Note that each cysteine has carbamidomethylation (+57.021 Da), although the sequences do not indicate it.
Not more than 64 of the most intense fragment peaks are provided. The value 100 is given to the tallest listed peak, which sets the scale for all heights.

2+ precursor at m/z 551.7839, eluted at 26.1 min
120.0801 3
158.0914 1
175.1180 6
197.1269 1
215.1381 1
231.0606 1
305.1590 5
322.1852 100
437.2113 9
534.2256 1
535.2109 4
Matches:
1. EIQEVELDK - 60%
Explained peaks:
120.0801 3 unknown
158.0914 1 unknown
175.1180 6 unknown
197.1269 1 unknown
215.1381 1 a2
231.0606 1 unknown
305.1590 5 unknown
322.1852 100 unknown
437.2113 9 unknown
534.2256 1 unknown
535.2109 4 unknown

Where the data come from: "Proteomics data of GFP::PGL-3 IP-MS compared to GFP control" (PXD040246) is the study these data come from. The sample was sourced from Caenorhabditis elegans. The sample: material: embryos; treatment: heat stress (26 °C); extract: GFP-Trap immunoprecipitation. Digested with trypsin. Which instrument and fragmentation? Orbitrap Exploris 480 and HCD.